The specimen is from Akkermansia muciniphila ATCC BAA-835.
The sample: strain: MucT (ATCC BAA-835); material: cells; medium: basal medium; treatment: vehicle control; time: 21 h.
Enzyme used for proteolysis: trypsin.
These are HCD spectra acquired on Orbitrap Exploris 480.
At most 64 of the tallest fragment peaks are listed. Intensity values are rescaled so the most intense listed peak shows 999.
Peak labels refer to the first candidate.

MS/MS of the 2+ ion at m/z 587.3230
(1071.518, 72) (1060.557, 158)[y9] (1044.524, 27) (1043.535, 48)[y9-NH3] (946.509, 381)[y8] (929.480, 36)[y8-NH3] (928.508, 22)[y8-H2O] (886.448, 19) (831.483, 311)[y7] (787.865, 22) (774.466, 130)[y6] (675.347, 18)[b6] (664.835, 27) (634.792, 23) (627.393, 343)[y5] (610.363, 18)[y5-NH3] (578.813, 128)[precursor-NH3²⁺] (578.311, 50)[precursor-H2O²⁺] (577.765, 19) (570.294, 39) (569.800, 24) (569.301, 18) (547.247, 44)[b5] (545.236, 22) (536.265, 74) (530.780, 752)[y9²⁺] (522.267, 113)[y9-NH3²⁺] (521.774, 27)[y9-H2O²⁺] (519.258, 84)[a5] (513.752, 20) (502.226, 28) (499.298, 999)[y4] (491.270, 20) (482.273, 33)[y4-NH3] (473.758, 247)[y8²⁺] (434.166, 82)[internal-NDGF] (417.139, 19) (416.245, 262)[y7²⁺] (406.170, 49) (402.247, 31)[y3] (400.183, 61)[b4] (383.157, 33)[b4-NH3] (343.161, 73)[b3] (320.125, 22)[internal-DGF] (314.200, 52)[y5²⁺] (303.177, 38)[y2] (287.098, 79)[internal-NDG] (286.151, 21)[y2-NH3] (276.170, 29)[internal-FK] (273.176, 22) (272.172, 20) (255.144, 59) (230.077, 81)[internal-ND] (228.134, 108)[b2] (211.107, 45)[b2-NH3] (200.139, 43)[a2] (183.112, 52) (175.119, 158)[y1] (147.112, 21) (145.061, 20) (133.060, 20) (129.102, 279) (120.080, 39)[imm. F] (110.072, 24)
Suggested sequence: INDGFKPVQR (confident)
Monoisotopic mass: 1172.6302 Da
Mass error: +1.1 ppm
Explained intensity: 83%
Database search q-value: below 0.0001
Measured neutral mass: 1172.631 Da